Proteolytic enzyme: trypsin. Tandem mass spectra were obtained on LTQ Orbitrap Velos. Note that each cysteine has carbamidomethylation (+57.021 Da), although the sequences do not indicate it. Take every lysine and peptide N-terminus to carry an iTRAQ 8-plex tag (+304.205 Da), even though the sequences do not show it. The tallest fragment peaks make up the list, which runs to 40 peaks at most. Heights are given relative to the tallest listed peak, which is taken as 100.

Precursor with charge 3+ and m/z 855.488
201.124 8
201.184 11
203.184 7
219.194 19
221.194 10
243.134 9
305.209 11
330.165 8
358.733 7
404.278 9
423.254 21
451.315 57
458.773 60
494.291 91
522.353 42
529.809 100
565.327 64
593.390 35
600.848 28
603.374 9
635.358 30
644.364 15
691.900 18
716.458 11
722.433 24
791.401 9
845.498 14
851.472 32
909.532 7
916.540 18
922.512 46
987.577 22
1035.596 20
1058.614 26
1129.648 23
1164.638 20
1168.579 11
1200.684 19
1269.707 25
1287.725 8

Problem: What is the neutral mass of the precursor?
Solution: Multiplying (m/z − 1.00728) by 3 gives a neutral mass of 2563.442 Da.

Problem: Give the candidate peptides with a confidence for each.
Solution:
- VQALEAAAAASIEIAEEAAK (prob. 99%)

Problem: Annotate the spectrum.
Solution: {"451.315": "y_1", "522.353": "y_2", "593.390": "y_3", "722.433": "y_4", "851.472": "y_5", "922.512": "y_6", "1035.596": "y_7", "1164.638": "y_8", "404.278": "b_1", "603.374": "b_3", "716.458": "b_4", "845.498": "b_5", "916.540": "b_6", "987.577": "b_7", "1058.614": "b_8", "1129.648": "b_9", "1200.684": "b_10", "1287.725": "b_11", "1269.707": "b_11-H2O", "201.124": "SI internal", "243.134": "LE internal", "330.165": "SIE internal", "305.209": "cleaved tag"}

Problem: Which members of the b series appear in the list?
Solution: b1, b3, b4, b5, b6, b7, b8, b9, b10 and b11.

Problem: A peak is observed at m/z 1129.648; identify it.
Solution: For m/z 1129.648, the assignment is b_9: the first 9 residues (VQALEAAAA), charge 1+.